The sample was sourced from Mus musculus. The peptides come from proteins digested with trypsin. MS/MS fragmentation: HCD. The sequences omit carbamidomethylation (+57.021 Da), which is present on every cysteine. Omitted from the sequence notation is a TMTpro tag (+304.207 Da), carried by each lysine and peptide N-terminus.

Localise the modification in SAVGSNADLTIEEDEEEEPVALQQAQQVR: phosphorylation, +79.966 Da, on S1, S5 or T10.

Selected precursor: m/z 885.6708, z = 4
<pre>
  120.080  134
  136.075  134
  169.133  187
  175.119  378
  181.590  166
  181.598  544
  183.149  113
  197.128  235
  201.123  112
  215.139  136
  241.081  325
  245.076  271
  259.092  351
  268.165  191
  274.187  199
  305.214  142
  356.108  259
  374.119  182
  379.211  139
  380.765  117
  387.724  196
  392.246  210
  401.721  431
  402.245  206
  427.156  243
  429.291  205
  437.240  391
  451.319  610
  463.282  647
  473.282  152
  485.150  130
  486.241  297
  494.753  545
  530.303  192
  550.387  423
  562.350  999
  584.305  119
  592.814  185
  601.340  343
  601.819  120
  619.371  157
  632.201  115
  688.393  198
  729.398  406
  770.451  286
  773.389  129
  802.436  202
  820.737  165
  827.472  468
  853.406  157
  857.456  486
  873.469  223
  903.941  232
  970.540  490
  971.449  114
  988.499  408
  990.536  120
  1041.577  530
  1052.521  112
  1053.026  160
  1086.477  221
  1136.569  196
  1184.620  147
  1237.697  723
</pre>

The peptide is SAVGS[Phospho]NADLTIEEDEEEEPVALQQAQQVR, with the modification on S5. Looking at b1 at 392.246, b2 at 463.282 and b3 at 562.350, the match is with S5, not with S1. b7 at 971.449 and b8 at 1086.477 can be matched with the modification on S5, but not with it on T10.

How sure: confident, 99%
What each peak is: 175.12 is y1, 274.19 is y2, 402.25 is y3, 530.30 is y4, 601.34 is y5, 729.40 is y6, 857.46 is y7, 970.54 is y8, 1041.58 is y9, 1237.70 is y11, 392.25 is b1, 463.28 is b2, 562.35 is b3, 619.37 is b4, 971.45 is b7, 1086.48 is b8, 688.39 is b5-H3PO4, 802.44 is b6-H3PO4, 873.47 is b7-H3PO4, 988.50 is b8-H3PO4, 169.13 is int(PV-CO), 197.13 is int(PV), 215.14 is int(LT), 241.08 is int(EE-H2O), 245.08 is int(ED), 259.09 is int(EE), 268.17 is int(PVA), 356.11 is int(EED-H2O), 374.12 is int(EED), 305.21 is whole tag